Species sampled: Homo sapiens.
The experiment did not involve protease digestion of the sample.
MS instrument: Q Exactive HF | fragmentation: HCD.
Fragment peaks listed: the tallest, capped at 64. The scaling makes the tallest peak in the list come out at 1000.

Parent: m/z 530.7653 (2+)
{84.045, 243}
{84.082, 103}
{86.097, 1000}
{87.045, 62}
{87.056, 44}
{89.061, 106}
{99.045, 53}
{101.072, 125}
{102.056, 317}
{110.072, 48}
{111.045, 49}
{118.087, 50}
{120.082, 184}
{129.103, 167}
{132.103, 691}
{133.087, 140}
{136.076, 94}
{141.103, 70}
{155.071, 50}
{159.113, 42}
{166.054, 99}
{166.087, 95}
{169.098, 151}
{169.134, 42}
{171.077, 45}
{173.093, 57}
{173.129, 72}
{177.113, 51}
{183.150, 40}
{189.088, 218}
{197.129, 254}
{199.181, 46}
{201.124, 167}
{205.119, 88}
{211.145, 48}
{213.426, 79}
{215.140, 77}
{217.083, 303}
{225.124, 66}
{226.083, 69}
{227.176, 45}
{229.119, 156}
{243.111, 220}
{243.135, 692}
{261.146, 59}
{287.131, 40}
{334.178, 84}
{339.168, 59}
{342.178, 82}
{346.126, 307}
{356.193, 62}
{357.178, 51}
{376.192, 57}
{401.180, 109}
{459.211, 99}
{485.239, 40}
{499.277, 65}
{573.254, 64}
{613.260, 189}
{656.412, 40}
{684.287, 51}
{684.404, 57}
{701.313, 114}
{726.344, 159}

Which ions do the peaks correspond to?
* 132.103 = y1
* 261.146 = y2
* 217.083 = b2
* 346.126 = b3
* 459.211 = b4
* 573.254 = b5
* 701.313 = b6
* 243.135 = y2-H2O
* 684.287 = b6-NH3
* 189.088 = a2
* 201.124 = internal VE-CO
* 229.119 = internal VE
* 243.111 = internal NQ
* 339.168 = internal EIN-H2O
* 342.178 = internal NQV
* 356.193 = internal INQ
* 357.178 = internal EIN
* 485.239 = internal EINQ
* 84.045 = imm E-H2O
* 86.097 = imm L/I
* 87.056 = imm N
* 101.072 = imm Q
* 102.056 = imm E

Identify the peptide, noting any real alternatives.
SEEINQVEL
Certainty: 0.99